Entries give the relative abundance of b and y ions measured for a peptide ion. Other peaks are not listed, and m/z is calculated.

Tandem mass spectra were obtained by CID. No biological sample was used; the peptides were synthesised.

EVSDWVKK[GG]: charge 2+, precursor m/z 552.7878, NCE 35
229.118 (int. 17) "b2"
261.156 (int. 45) "y1"
316.150 (int. 2) "b3"
337.703 (int. 3) "y4++"
389.251 (int. 94) "y2"
395.216 (int. 11) "y5++"
422.714 (int. 2) "b7++"
431.177 (int. 9) "b4"
438.732 (int. 50) "y6++"
488.319 (int. 95) "y3"
617.257 (int. 17) "b5"
674.398 (int. 61) "y4"
716.325 (int. 22) "b6"
789.425 (int. 25) "y5"
844.420 (int. 9) "b7"
876.457 (int. 100) "y6"
975.526 (int. 2) "y7"

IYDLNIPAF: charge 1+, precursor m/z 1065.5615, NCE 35
334.176 (int. 2) "y3"
392.182 (int. 3) "b3"
447.260 (int. 2) "y4"
505.266 (int. 3) "b4"
619.309 (int. 16) "b5"
732.393 (int. 100) "b6"
829.445 (int. 1) "b7"
900.483 (int. 8) "b8"

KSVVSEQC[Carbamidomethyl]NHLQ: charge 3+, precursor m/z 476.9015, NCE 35
147.076 (int. 13) "y1"
199.113 (int. 5) "y3++"
216.134 (int. 4) "b2"
251.155 (int. 4) "b5++"
256.135 (int. 3) "y4++"
260.160 (int. 6) "y2"
315.203 (int. 10) "b3"
336.150 (int. 13) "y5++"
379.706 (int. 21) "b7++"
397.219 (int. 13) "y3"
400.179 (int. 30) "y6++"
414.271 (int. 46) "b4"
459.721 (int. 44) "b8++"
501.303 (int. 13) "b5"
508.217 (int. 37) "y8++"
511.262 (int. 33) "y4"
516.743 (int. 5) "b9++"
557.751 (int. 8) "y9++"
585.272 (int. 21) "b10++"
630.346 (int. 27) "b6"
641.814 (int. 100) "b11++"
650.801 (int. 10) "y11++"
671.293 (int. 49) "y5"
758.404 (int. 5) "b7"
799.352 (int. 8) "y6"

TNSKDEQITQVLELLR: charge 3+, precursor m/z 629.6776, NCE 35
216.098 (int. 3) "b2"
288.203 (int. 20) "y2"
322.211 (int. 2) "y5++"
401.287 (int. 21) "y3"
402.180 (int. 8) "b7++"
431.225 (int. 3) "b4"
435.774 (int. 8) "y7++"
458.722 (int. 15) "b8++"
486.298 (int. 32) "y8++"
509.246 (int. 30) "b9++"
530.330 (int. 61) "y4"
542.840 (int. 3) "y9++"
546.252 (int. 3) "b5"
573.275 (int. 28) "b10++"
606.869 (int. 4) "y10++"
622.810 (int. 1) "b11++"
643.414 (int. 100) "y5"
671.390 (int. 7) "y11++"
675.294 (int. 4) "b6"
679.352 (int. 28) "b12++"
742.482 (int. 45) "y6"
743.873 (int. 36) "b13++"
792.951 (int. 7) "y13++"
800.415 (int. 56) "b14++"
803.353 (int. 15) "b7"
836.467 (int. 16) "y14++"
856.957 (int. 52) "b15++"
870.541 (int. 31) "y7"
916.437 (int. 25) "b8"
971.588 (int. 16) "y8"
1017.485 (int. 8) "b9"
1084.672 (int. 1) "y9"
1145.543 (int. 2) "b10"
1244.612 (int. 1) "b11"